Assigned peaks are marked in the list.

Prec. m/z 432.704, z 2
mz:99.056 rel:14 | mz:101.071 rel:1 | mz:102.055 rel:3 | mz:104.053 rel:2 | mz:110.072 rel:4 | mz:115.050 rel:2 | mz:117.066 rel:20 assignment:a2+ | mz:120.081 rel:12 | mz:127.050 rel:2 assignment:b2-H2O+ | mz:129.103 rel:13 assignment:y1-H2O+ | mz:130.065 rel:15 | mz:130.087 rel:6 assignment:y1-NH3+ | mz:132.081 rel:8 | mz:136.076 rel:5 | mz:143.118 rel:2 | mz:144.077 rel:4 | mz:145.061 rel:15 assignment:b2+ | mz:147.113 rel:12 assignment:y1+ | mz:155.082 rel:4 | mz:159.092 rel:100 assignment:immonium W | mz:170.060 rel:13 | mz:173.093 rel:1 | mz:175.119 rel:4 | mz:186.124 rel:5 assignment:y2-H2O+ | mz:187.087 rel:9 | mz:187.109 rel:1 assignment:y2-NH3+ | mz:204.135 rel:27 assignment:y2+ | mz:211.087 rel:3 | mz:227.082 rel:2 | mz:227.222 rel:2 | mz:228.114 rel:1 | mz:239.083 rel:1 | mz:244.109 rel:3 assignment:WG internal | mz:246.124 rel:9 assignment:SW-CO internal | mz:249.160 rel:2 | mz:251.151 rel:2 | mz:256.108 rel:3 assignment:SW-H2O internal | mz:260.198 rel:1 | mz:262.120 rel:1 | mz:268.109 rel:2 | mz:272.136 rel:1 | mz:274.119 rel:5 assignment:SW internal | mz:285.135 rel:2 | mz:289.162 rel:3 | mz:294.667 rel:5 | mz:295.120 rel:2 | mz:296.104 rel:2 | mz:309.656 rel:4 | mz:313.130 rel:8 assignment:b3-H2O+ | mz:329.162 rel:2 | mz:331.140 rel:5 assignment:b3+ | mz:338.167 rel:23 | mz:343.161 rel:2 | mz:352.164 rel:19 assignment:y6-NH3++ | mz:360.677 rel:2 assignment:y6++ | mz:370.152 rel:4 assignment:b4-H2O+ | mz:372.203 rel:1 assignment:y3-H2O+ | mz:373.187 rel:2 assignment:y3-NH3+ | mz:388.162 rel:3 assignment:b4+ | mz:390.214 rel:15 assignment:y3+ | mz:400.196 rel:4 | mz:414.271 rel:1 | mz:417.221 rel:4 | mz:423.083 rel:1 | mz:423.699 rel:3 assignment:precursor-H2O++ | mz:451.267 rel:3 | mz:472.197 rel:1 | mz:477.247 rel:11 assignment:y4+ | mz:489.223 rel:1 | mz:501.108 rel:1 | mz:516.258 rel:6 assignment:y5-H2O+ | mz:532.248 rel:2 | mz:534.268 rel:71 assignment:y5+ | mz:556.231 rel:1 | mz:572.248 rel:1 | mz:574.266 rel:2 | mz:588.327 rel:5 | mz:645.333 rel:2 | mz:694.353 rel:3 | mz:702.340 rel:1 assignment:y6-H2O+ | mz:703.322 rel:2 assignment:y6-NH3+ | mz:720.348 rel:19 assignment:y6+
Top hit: GSWGSWGK
Assignment confidence: near certain, 99%
Next best: none found
Molecular formula: C40H53N11O11; Matched intensity: 66%; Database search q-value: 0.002; From protein: Eukaryotic translation initiation factor 4 gamma 1a isoform X1 (eif4g1a, A0A8M3B020); Location: 1115-1122; Taxon: Danio rerio

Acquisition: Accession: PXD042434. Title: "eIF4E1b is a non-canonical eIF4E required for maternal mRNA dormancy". Source species: Danio rerio. Protease for the digest: trypsin. Ions fragmented via HCD.